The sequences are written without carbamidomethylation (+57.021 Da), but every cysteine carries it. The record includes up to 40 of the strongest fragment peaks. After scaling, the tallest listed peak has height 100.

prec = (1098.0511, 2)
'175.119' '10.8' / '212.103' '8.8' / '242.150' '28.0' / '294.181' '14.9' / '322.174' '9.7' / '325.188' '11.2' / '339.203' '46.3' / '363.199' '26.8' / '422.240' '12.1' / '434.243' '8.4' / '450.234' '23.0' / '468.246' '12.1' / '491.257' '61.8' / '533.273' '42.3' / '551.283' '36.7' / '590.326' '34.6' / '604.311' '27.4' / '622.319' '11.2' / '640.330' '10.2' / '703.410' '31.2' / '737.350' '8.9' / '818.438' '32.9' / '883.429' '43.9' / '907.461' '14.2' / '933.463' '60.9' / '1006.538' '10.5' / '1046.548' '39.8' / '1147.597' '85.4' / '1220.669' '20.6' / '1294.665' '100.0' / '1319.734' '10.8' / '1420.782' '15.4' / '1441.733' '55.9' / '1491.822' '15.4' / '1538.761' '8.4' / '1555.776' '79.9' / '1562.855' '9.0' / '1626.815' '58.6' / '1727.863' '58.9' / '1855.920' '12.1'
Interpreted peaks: 175.119 y1, 363.199 y3, 491.257 y5, 590.326 y6, 703.410 y7, 818.438 y8, 933.463 y9, 1046.548 y10, 1147.597 y11, 1294.665 y12, 1441.733 y13, 1555.776 y14, 1626.815 y15, 1727.863 y16, 1855.920 y17, 468.246 b4, 640.330 b6, 1538.761 y14-NH3, 322.174 b3-H2O, 450.234 b4-H2O, 551.283 b5-H2O, 622.319 b6-H2O, 737.350 b7-NH3, 883.429 b8-H2O, 242.150 LQ internal, 339.203 PLQ internal
Likeliest peptide: EPLQTANFFTIDDIVGASTR
Chance of being right: 0.99
PTMs: none
Calculated mass: 2194.0906 Da
Error: -1.4 ppm
Matched intensity: 82%
Cleavages seen: 15 of 19
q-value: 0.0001
Neutral mass: 2194.088 Da
Residues whose order the peaks leave open: E1-L3, G16-A17, S18-T19

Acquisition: The sample originates from Methylocystis hydrogenophila. Sample conditions: strain: SC2; material: cells. Peptides were produced with trypsin as the protease. The measurements were made on Q Exactive.